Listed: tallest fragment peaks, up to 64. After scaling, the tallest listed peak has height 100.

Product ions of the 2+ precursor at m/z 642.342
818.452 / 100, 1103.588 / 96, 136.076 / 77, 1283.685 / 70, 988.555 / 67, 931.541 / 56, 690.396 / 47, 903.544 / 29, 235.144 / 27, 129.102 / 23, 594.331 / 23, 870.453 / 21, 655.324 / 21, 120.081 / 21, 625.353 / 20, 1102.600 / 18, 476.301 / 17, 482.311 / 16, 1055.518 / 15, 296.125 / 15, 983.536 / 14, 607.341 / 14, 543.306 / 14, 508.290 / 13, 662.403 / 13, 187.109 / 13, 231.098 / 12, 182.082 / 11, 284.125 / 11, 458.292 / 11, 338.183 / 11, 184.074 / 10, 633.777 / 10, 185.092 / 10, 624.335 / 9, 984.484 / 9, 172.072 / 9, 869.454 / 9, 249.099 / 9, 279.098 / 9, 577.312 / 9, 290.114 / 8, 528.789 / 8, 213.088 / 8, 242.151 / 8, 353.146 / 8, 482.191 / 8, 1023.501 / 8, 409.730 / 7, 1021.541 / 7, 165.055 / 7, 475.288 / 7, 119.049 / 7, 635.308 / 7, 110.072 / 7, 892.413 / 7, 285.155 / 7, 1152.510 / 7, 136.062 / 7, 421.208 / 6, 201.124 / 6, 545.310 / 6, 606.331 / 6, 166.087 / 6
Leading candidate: YVRSAIQLGNY, 99%
Chemical formula: C58H90N16O17
Calculated monoisotopic mass: 1282.6670 Da
Intensity explained: 59%
Bonds covered: 7 of 10
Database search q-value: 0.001
Protein: Decorin (DCN, P07585)
Taxon: Homo sapiens
Stretches of unproven order: Y1-V2, R3-A5
Peak assignments:
136.08  imm(Y)
172.07  internal GN
182.08  y1
235.14  a2
242.15  internal IQ
279.10  y2-NH3
285.16  internal LGN
296.13  y2
353.15  y3
409.73  b7^2
577.31  b5
662.40  a6
690.40  b6
818.45  b7
903.54  a8
931.54  b8
988.56  b9
1021.54  y9
1102.60  b10
1103.59  y10-NH3
1283.69  prec

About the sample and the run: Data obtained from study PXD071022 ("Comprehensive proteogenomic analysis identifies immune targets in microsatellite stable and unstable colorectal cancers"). The material is from Homo sapiens. The sample: material: primary tumor tissue (colon); clinical group: colorectal adenocarcinoma; extract: HLA class I peptides (W6/32 immunoprecipitation). Take into account that no protease digestion was applied to these peptides. Instrument for these spectra: Orbitrap Ascend.